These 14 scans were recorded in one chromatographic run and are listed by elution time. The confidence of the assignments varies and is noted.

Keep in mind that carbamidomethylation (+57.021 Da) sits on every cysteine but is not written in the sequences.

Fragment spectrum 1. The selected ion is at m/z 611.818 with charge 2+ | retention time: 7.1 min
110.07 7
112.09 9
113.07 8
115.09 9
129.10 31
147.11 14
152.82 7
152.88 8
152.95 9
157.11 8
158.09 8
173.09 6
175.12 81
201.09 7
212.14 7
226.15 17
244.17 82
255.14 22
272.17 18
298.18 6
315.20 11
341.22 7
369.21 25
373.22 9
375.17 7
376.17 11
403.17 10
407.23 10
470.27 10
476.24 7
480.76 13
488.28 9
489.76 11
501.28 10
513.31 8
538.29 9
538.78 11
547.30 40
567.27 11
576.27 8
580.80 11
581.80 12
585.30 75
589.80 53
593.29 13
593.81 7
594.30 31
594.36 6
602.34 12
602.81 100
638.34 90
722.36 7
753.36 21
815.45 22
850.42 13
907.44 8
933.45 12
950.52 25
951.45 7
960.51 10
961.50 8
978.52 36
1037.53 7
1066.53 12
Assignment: EALRN(deam)HQTPR
ID confidence: very strong
Species: Homo sapiens
Annotated peaks: y_1 at 175.12, y_2 at 272.17, y_3 at 373.22, y_4 at 501.28, y_5 at 638.34, y_6 at 753.36, y_9(2+) at 547.30, b_2 at 201.09, b_4 at 470.27, b_5 at 585.30, b_6 at 722.36, b_7 at 850.42, b_8(2+) at 476.24, y_1-H2O at 157.11, y_1-NH3 at 158.09, y_2-NH3 at 255.14, y_9-H2O(2+) at 538.29, y_9-NH3(2+) at 538.78, b_8-H2O at 933.45, a_2 at 173.09, parent-H2O(2+) at 602.81, Imm-H at 110.07, Imm-R-NH3 at 112.09

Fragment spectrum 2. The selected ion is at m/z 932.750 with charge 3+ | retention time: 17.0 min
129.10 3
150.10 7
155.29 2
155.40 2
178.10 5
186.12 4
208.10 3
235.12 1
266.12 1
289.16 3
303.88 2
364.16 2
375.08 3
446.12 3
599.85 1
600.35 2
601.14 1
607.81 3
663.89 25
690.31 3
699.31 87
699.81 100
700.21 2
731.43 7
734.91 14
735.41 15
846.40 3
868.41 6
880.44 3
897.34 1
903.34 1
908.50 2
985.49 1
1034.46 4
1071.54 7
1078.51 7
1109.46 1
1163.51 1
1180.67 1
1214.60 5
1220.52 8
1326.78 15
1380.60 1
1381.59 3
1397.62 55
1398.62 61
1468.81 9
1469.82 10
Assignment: KDSGEDPATCAFQRDYYVSTAVCR
ID confidence: very weak
Annotated peaks: y_14(2+) at 868.41, y_17(2+) at 1034.46, parent(2+) at 1398.62

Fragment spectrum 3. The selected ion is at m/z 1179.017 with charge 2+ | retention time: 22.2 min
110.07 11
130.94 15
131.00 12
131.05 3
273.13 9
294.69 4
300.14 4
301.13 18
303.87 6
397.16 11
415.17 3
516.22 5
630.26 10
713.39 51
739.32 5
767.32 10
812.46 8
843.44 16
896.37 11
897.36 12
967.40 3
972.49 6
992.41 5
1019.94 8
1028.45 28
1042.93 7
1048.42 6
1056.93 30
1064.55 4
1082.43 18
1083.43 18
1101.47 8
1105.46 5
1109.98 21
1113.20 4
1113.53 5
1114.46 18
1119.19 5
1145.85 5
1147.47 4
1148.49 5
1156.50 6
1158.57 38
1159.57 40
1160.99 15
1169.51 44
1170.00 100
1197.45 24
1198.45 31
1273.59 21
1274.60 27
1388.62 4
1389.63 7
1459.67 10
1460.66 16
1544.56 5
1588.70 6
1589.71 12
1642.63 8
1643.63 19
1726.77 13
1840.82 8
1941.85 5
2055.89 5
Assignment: HYNTNHEADDWCVPSREPK as its M+2 isotope
ID confidence: very strong
Species: Homo sapiens
Annotated peaks: y_6 at 713.39, y_7 at 812.46, y_8 at 972.49, y_9 at 1158.57, y_10 at 1273.59, y_11 at 1388.62, y_12 at 1459.67, y_13 at 1588.70, b_2 at 301.13, b_3 at 415.17, b_4 at 516.22, b_5 at 630.26, b_6 at 767.32, b_7 at 896.37, b_8 at 967.40, b_9 at 1082.43, b_10 at 1197.45, b_13 at 1642.63, b_3-H2O at 397.16, a_2 at 273.13, a_6 at 739.32, parent-NH3(2+) at 1169.51, Imm-H at 110.07, b_7+i at 897.36, b_9+i at 1083.43, y_9+i at 1159.57, parent-NH3(2+)+i at 1170.00, b_10+i at 1198.45, y_10+i at 1274.60, y_11+i at 1389.63, y_12+i at 1460.66, y_13+i at 1589.71, b_13+i at 1643.63

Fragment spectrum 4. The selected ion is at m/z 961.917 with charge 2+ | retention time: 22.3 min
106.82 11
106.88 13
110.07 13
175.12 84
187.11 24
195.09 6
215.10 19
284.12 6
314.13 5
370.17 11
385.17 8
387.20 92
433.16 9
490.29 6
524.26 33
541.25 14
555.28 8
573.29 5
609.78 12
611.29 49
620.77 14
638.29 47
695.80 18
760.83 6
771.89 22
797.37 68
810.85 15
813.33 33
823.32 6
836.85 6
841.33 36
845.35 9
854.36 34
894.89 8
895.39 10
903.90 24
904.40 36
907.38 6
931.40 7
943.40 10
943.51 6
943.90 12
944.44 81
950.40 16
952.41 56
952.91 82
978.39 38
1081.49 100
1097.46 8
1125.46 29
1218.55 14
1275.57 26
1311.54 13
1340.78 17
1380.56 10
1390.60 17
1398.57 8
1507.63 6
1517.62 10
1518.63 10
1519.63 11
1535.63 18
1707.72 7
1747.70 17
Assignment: DVSTEN(deam)GHHFWSHPDR as its M+1 isotope
ID confidence: strong
Species: Homo sapiens
Annotated peaks: y_1 at 175.12, y_3 at 387.20, y_4 at 524.26, y_5 at 611.29, y_6 at 797.37, y_7 at 944.44, y_8 at 1081.49, y_8(2+) at 541.25, y_9 at 1218.55, y_9(2+) at 609.78, y_10 at 1275.57, y_10(2+) at 638.29, y_11 at 1390.60, y_11(2+) at 695.80, y_12 at 1519.63, y_13(2+) at 810.85, y_14 at 1707.72, y_14(2+) at 854.36, y_15(2+) at 903.90, b_2 at 215.10, b_8 at 841.33, b_9 at 978.39, b_10 at 1125.46, b_11 at 1311.54, b_12 at 1398.57, b_13 at 1535.63, b_15 at 1747.70, y_3-NH3 at 370.17, y_14-H2O(2+) at 845.35, y_15-H2O(2+) at 894.89, y_15-NH3(2+) at 895.39, b_3-H2O at 284.12, b_4-H2O at 385.17, b_8-H2O at 823.32, b_12-H2O at 1380.56, b_13-H2O at 1517.62, a_2 at 187.11, a_8 at 813.33, a_9 at 950.40, a_10 at 1097.46, a_13 at 1507.63, parent-H2O(2+) at 952.41, parent-NH3(2+) at 952.91, int. GH at 195.09, int. STEN(deam) at 433.16, Imm-H at 110.07, y_15(2+)+i at 904.40, b_13-H2O+i at 1518.63

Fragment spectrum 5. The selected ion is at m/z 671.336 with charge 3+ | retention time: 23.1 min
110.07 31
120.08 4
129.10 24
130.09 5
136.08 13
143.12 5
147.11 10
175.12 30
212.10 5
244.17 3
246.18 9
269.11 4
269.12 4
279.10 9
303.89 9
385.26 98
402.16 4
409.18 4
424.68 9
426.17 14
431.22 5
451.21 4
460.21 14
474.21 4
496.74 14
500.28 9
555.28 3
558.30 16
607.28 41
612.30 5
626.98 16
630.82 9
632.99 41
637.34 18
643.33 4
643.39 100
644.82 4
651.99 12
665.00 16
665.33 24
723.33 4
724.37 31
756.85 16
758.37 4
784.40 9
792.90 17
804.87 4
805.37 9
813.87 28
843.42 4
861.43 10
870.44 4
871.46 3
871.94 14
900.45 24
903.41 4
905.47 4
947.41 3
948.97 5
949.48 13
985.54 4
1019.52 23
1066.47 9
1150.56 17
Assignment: GGPGGTPRPIEMHSHDPLR as its M+1 isotope
ID confidence: very strong
Species: Homo sapiens
Annotated peaks: y_1 at 175.12, y_3 at 385.26, y_4 at 500.28, y_5 at 637.34, y_6 at 724.37, y_7 at 861.43, y_7(2+) at 431.22, y_8(2+) at 496.74, y_13(2+) at 792.90, y_14(2+) at 843.42, y_15(2+) at 871.94, y_16(2+) at 900.45, y_17(2+) at 948.97, y_17(3+) at 632.99, y_18(3+) at 651.99, b_3 at 212.10, b_4 at 269.12, b_11 at 1019.52, b_12 at 1150.56, b_16(2+) at 813.87, y_13-NH3(2+) at 784.40, b_6-H2O at 409.18, b_16-H2O(2+) at 804.87, b_16-NH3(2+) at 805.37, parent-H2O(3+) at 665.00, parent-NH3(3+) at 665.33, int. MH at 269.11, Imm-H at 110.07, y_17(2+)+i at 949.48

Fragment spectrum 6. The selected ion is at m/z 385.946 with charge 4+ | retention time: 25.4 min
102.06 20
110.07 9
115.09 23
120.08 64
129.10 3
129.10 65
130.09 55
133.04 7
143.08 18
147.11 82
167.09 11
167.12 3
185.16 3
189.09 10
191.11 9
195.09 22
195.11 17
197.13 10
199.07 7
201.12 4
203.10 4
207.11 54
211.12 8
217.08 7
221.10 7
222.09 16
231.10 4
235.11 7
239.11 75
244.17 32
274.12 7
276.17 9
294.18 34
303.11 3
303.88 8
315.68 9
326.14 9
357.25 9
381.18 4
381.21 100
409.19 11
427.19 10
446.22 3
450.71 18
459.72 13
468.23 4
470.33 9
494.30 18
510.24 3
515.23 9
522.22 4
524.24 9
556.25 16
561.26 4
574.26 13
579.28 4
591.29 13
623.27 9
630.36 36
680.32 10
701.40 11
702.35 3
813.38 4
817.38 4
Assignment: THSTFKN(deam)TEISFK
ID confidence: strong
Species: Homo sapiens
Annotated peaks: y_1 at 147.11, y_2 at 294.18, y_3 at 381.21, y_3(2+) at 191.11, y_4 at 494.30, b_2 at 239.11, b_3 at 326.14, b_4 at 427.19, b_5 at 574.26, b_6 at 702.35, b_7 at 817.38, b_7(2+) at 409.19, b_8(2+) at 459.72, b_9(2+) at 524.24, y_1-H2O at 129.10, y_1-NH3 at 130.09, y_2-H2O at 276.17, b_2-H2O at 221.10, b_5-H2O at 556.25, b_8-H2O(2+) at 450.71, b_9-H2O(2+) at 515.23, a_2 at 211.12, int. ST at 189.09, int. N(deam)T-H2O at 199.07, int. IS at 201.12, int. TE-CO at 203.10, int. SF-CO at 207.11, int. N(deam)T at 217.08, int. TE at 231.10, int. SF at 235.11, Imm-E at 102.06, Imm-H at 110.07, Imm-F at 120.08

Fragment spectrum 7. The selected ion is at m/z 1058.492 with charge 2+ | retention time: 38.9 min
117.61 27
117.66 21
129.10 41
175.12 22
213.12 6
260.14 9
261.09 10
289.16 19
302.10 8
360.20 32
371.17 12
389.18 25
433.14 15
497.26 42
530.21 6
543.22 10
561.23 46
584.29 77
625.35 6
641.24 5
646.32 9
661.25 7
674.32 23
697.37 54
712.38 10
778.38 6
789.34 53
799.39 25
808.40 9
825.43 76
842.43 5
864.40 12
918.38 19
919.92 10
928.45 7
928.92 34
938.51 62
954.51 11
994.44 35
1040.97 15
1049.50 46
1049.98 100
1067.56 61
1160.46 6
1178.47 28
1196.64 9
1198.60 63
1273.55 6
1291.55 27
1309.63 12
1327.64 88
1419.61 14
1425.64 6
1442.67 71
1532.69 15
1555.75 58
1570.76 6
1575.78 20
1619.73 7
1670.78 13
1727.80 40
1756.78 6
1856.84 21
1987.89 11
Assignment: KMEGDLN(deam)EMEIQLSHANR
ID confidence: very strong
Annotated peaks: y_1 at 175.12, y_2 at 289.16, y_3 at 360.20, y_4 at 497.26, y_5 at 584.29, y_6 at 697.37, y_7 at 825.43, y_8 at 938.51, y_9 at 1067.56, y_10 at 1198.60, y_11 at 1327.64, y_12 at 1442.67, y_13 at 1555.75, y_13(2+) at 778.38, y_14 at 1670.78, y_15 at 1727.80, y_15(2+) at 864.40, y_16 at 1856.84, y_16(2+) at 928.92, y_17 at 1987.89, y_17(2+) at 994.44, b_2 at 260.14, b_3 at 389.18, b_5 at 561.23, b_6 at 674.32, b_7 at 789.34, b_8 at 918.38, b_10 at 1178.47, b_11 at 1291.55, b_12 at 1419.61, b_13 at 1532.69, b_14 at 1619.73, b_15 at 1756.78, y_7-NH3 at 808.40, y_11-H2O at 1309.63, y_12-NH3 at 1425.64, y_16-H2O(2+) at 919.92, b_3-H2O at 371.17, b_5-H2O at 543.22, b_10-H2O at 1160.46, b_11-H2O at 1273.55, a_6 at 646.32, parent-H2O(2+) at 1049.50, parent-NH3(2+) at 1049.98, int. ME at 261.09, int. EGD at 302.10, int. MEGD at 433.14

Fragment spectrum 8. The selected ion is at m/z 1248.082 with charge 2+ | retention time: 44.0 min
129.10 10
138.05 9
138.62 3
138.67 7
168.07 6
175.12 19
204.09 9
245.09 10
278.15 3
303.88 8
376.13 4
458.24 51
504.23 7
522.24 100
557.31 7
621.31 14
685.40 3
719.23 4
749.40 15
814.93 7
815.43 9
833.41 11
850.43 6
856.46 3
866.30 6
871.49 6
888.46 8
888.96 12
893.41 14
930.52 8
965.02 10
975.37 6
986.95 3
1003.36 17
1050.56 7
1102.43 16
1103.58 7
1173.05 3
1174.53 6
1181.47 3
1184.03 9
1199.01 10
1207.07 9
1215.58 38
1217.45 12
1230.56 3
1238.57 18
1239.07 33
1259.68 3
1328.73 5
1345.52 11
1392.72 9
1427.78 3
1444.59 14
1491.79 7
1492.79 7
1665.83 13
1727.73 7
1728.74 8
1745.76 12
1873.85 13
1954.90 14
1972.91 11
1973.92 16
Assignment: DTEEEDFHVDQVTTVKVPM(ox)MK as its M+1 isotope
ID confidence: strong
Also possible: DTEEEDFHVDQVTTVKVPMM(ox)K as its M+1 isotope, very weak; DTEEEDFHVDQVTTVKVP(ox)MMK as its M+1 isotope, very weak
Same sequence; the site is what is uncertain.
Species: Homo sapiens
Annotated peaks, taking the likeliest candidate: y_2 at 278.15, y_4 at 522.24, y_5 at 621.31, y_6 at 749.40, y_9 at 1050.56, y_12 at 1392.72, y_13 at 1491.79, y_14(2+) at 814.93, y_15(2+) at 888.46, b_6 at 719.23, b_7 at 866.30, b_8 at 1003.36, b_9 at 1102.43, b_10 at 1217.45, b_11 at 1345.52, b_12 at 1444.59, b_15 at 1745.76, b_16 at 1873.85, b_17 at 1972.91, b_17(2+) at 986.95, b_20(2+) at 1174.53, y_1-H2O at 129.10, y_4-CH4SO at 458.24, y_4-H2O at 504.23, y_5-CH4SO at 557.31, y_6-CH4SO at 685.40, y_11-H2O at 1259.68, y_13-CH4SO at 1427.78, y_15-CH4SO(2+) at 856.46, b_15-H2O at 1727.73, b_15-NH3 at 1728.74, b_17-H2O at 1954.90, a_8 at 975.37, parent-CH4SO(2+) at 1215.58, parent-H2O(2+) at 1238.57, parent-NH3(2+) at 1239.07, int. PM(ox) at 245.09, int. PM(ox)M at 376.13, y_14(2+)+i at 815.43, y_15(2+)+i at 888.96, y_13+i at 1492.79, b_17+i at 1973.92

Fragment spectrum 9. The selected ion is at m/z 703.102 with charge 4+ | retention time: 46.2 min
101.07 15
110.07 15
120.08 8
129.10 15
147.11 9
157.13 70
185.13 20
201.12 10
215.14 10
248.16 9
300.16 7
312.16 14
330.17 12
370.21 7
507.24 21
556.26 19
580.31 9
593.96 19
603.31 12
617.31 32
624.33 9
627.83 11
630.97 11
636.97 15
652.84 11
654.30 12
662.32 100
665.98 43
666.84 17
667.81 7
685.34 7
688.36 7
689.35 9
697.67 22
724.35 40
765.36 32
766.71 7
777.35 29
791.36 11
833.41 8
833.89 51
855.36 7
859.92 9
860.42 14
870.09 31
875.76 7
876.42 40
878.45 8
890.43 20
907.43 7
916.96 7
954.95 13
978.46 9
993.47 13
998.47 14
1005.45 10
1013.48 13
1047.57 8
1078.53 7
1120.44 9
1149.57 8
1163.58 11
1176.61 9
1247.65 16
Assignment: ALQEAHQQ(deam)ALDDLQAEEDKVNTLTK
ID confidence: very weak
Also possible: ALQEAHQ(deam)QALDDLQAEEDKVNTLTK, very weak; ALQ(deam)EAHQQALDDLQAEEDKVNTLTK, very weak
Same sequence; the site is what is uncertain.
Species: Homo sapiens
Annotated peaks, taking the likeliest candidate: y_1 at 147.11, y_2 at 248.16, y_9 at 1047.57, y_10 at 1176.61, y_11 at 1247.65, y_11(2+) at 624.33, y_12(2+) at 688.36, y_15(2+) at 859.92, y_23(3+) at 875.76, y_24(4+) at 685.34, b_2 at 185.13, b_8 at 907.43, b_9 at 978.46, y_1-H2O at 129.10, a_2 at 157.13, Imm-Q at 101.07, Imm-H at 110.07, y_15(2+)+i at 860.42

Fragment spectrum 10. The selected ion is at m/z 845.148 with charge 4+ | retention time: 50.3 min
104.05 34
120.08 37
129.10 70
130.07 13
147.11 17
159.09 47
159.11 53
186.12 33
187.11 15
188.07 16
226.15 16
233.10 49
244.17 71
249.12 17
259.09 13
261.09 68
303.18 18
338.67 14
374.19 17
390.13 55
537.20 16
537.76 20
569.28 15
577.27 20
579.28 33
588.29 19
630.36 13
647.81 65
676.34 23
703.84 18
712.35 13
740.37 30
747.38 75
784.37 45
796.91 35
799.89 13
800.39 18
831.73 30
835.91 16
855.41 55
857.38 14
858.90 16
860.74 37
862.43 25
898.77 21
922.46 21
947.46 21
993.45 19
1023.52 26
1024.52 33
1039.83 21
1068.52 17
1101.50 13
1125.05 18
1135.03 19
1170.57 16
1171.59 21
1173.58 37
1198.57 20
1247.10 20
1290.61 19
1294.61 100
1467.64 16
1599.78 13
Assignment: MEEFFISPKDENWMLGKPENVASQHEQR as its M+1 isotope
ID confidence: very strong
Species: Homo sapiens
Annotated peaks: y_2 at 303.18, y_4 at 569.28, y_6 at 784.37, y_7 at 855.41, y_9 at 1068.52, y_11 at 1294.61, y_11(2+) at 647.81, y_13(2+) at 740.37, y_14(2+) at 796.91, y_15(2+) at 862.43, y_20(2+) at 1198.57, y_21(2+) at 1247.10, y_21(3+) at 831.73, y_22(2+) at 1290.61, y_22(3+) at 860.74, y_24(3+) at 947.46, b_2 at 261.09, b_3 at 390.13, b_4 at 537.20, b_12 at 1467.64, a_2 at 233.10, int. GK at 186.12, int. PK at 226.15, int. EE at 259.09, Imm-M at 104.05, Imm-F at 120.08, Imm-W at 159.09

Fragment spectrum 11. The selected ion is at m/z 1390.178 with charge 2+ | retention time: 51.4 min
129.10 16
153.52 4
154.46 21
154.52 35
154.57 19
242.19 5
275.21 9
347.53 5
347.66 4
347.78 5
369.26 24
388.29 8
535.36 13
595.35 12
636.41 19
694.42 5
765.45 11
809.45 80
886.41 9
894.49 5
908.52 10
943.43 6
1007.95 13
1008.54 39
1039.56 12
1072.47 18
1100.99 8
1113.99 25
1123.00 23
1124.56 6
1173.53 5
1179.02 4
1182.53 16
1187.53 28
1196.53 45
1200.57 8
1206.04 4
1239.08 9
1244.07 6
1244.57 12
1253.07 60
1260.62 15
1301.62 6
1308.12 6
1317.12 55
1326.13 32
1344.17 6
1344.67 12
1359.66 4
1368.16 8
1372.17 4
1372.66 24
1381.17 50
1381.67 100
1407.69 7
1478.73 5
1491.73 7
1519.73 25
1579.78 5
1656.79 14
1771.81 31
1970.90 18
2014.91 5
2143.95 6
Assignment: unknown

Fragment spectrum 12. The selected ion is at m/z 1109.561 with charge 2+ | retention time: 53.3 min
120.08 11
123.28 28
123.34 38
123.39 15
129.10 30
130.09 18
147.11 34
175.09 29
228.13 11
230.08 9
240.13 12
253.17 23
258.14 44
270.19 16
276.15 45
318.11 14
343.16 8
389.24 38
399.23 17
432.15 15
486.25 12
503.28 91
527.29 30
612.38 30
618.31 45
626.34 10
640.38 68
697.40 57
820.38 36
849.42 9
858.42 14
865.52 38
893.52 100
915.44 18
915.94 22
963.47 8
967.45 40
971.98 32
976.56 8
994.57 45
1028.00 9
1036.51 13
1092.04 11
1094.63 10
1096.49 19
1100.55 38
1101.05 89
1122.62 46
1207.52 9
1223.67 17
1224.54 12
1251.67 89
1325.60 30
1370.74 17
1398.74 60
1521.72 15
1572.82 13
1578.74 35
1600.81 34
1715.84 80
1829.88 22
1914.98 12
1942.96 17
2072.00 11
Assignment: LREQLGPVTQEFW(ox)DNLEK
ID confidence: strong
Species: Homo sapiens
Annotated peaks: y_1 at 147.11, y_2 at 276.15, y_3 at 389.24, y_4 at 503.28, y_5 at 618.31, y_6 at 820.38, y_7 at 967.45, y_8 at 1096.49, y_9 at 1224.54, y_10 at 1325.60, y_12 at 1521.72, y_13 at 1578.74, b_2 at 270.19, b_3 at 399.23, b_4 at 527.29, b_5 at 640.38, b_6 at 697.40, b_8 at 893.52, b_9 at 994.57, b_10 at 1122.62, b_11 at 1251.67, b_11(2+) at 626.34, b_12 at 1398.74, b_13 at 1600.81, b_14 at 1715.84, b_14(2+) at 858.42, b_15 at 1829.88, b_15(2+) at 915.44, b_16 at 1942.96, b_16(2+) at 971.98, b_17 at 2072.00, b_17(2+) at 1036.51, y_1-H2O at 129.10, y_1-NH3 at 130.09, y_2-H2O at 258.14, y_4-NH3 at 486.25, y_9-NH3 at 1207.52, b_2-NH3 at 253.17, b_9-H2O at 976.56, b_14-H2O(2+) at 849.42, b_16-NH3(2+) at 963.47, b_17-NH3(2+) at 1028.00, a_5 at 612.38, a_8 at 865.52, a_10 at 1094.63, a_11 at 1223.67, a_12 at 1370.74, a_13 at 1572.82, a_16 at 1914.98, parent-H2O(2+) at 1100.55, parent-NH3(2+) at 1101.05, int. NL at 228.13, int. DN at 230.08, int. W(ox)D at 318.11, int. DNL at 343.16, int. W(ox)DN at 432.15, Imm-F at 120.08, b_15(2+)+i at 915.94

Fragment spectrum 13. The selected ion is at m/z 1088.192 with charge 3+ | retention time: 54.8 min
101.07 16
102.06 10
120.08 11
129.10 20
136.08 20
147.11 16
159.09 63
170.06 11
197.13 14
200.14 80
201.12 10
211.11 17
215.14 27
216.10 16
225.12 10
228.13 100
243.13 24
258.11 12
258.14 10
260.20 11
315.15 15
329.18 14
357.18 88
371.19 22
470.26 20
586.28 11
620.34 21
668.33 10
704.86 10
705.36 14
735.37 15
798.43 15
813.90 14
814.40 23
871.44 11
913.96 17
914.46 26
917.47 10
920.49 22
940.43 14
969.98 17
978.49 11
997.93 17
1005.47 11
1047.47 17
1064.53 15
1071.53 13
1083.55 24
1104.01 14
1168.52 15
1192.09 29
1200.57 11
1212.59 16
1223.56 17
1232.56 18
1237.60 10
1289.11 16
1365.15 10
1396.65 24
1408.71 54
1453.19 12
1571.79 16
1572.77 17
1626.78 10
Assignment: NLELSQIQEIVDCM(ox)YPVEYGKDSCIIK as its M+2 isotope
ID confidence: weak
Also possible: NLELSQIQ(deam)EIVDCM(ox)YPVEYGKDSCIIK as its M+1 isotope, weak
A deamidated peptide is hard to tell from a heavier isotope of the unmodified one.
Species: Homo sapiens
Annotated peaks, taking the likeliest candidate: y_1 at 147.11, y_2 at 260.20, y_5 at 620.34, y_6 at 735.37, y_8 at 920.49, y_9 at 1083.55, y_10 at 1212.59, y_12 at 1408.71, y_12(2+) at 704.86, y_13 at 1571.79, b_2 at 228.13, b_3 at 357.18, b_4 at 470.26, b_7 at 798.43, y_1-H2O at 129.10, y_20-NH3(2+) at 1223.56, b_2-NH3 at 211.11, b_6-NH3 at 668.33, a_2 at 200.14, a_3 at 329.18, int. PV at 197.13, int. LS at 201.12, int. LE-CO at 215.14, int. SQ at 216.10, int. LE-H2O at 225.12, int. LE at 243.13, int. QE at 258.11, int. IQE at 371.19, Imm-Q at 101.07, Imm-E at 102.06, Imm-Y at 136.08, y_12(2+)+i at 705.36

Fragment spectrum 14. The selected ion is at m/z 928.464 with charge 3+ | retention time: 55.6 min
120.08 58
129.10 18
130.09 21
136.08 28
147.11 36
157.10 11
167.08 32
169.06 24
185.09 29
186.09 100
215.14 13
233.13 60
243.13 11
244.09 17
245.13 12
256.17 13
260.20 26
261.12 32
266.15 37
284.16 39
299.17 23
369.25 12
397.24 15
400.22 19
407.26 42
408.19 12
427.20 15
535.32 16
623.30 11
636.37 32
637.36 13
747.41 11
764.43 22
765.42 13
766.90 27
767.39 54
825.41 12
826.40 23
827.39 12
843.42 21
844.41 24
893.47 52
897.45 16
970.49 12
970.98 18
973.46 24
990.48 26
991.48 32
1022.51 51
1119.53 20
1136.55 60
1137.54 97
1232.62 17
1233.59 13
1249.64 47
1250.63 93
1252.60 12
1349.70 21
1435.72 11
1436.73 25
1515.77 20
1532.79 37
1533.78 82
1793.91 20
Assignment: GQLTTDQVFPYPSVLN(deam)EEQTQFLK
ID confidence: strong
Species: Homo sapiens
Annotated peaks: y_1 at 147.11, y_2 at 260.20, y_3 at 407.26, y_4 at 535.32, y_5 at 636.37, y_6 at 764.43, y_7 at 893.47, y_8 at 1022.51, y_9 at 1137.54, y_11 at 1349.70, y_12 at 1436.73, y_13(2+) at 767.39, y_15 at 1793.91, y_15(2+) at 897.45, y_16(2+) at 970.98, b_2 at 186.09, b_3 at 299.17, b_4 at 400.22, b_8 at 843.42, b_9 at 990.48, y_1-H2O at 129.10, y_1-NH3 at 130.09, y_6-NH3 at 747.41, y_9-H2O at 1119.53, b_2-NH3 at 169.06, b_8-H2O at 825.41, b_8-NH3 at 826.40, b_9-NH3 at 973.46, int. PS-CO at 157.10, int. PS-H2O at 167.08, int. PS at 185.09, int. LT at 215.14, int. PY-CO at 233.13, int. DQ at 244.09, int. FP at 245.13, int. PY at 261.12, int. PSV-H2O at 266.15, int. PSV at 284.16, int. PSVL at 397.24, int. FPY at 408.19, Imm-F at 120.08, Imm-Y at 136.08

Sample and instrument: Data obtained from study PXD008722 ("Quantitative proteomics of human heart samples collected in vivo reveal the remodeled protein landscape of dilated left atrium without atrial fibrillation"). The sample originates from Homo sapiens. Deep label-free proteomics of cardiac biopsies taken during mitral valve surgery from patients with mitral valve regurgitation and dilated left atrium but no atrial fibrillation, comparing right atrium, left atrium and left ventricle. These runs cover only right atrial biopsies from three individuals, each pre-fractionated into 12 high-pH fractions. Sample conditions: material: right atrium biopsy; clinical group: mitral valve regurgitation; fraction: 9. The sample was digested using trypsin. Instrument: Q Exactive (fragmentation by HCD).